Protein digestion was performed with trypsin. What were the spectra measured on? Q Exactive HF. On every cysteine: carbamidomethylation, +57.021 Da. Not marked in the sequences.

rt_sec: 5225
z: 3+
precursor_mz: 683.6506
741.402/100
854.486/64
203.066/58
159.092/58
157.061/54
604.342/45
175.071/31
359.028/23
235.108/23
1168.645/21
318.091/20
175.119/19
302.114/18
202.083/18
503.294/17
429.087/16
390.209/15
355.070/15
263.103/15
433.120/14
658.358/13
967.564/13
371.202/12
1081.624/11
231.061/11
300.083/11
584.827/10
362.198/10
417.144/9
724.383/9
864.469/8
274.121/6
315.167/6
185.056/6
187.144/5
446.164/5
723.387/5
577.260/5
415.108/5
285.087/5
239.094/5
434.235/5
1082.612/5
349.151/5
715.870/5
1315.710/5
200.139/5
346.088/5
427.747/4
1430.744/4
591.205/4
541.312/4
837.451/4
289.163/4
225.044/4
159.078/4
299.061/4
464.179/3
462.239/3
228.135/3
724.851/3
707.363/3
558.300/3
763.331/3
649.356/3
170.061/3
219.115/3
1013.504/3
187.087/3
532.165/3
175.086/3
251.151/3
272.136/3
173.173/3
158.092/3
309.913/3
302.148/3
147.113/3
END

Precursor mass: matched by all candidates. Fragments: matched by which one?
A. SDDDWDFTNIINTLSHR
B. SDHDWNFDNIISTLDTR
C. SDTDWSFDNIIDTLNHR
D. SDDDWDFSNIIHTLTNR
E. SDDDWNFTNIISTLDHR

Choice D, SDDDWDFSNIIHTLTNR. Matching the b and y ions to the spectrum gives 10 for A, 2 for B, 2 for C, 21 for D and 6 for E.

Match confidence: very high
Peak assignments:
* 175.119 = y1
* 289.163 = y2
* 390.209 = y3
* 503.294 = y4
* 604.342 = y5
* 741.402 = y6
* 371.202 = y6^2
* 854.486 = y7
* 427.747 = y7^2
* 967.564 = y8
* 1081.624 = y9
* 541.312 = y9^2
* 1168.645 = y10
* 584.827 = y10^2
* 1315.710 = y11
* 658.358 = y11^2
* 1430.744 = y12
* 715.870 = y12^2
* 203.066 = b2
* 318.091 = b3
* 433.120 = b4
* 158.092 = y1-NH3
* 272.136 = y2-NH3
* 723.387 = y6-H2O
* 724.383 = y6-NH3
* 362.198 = y6-H2O^2
* 837.451 = y7-NH3
* 649.356 = y11-H2O^2
* 707.363 = y12-NH3^2
* 185.056 = b2-H2O
* 300.083 = b3-H2O
* 415.108 = b4-H2O
* 175.071 = a2
* 200.139 = internal-NI-CO
* 202.083 = internal-SN
* 228.135 = internal-NI
* 231.061 = internal-DD
* 235.108 = internal-FS
* 251.151 = internal-IH
* 263.103 = internal-DF
* 274.121 = internal-DW-CO
* 302.114 = internal-DW
* 315.167 = internal-SNI
* 346.088 = internal-DDD
* 349.151 = internal-FSN
* 417.144 = internal-DDW
* 464.179 = internal-DFSN
* 532.165 = internal-DDDW
* 159.092 = W immonium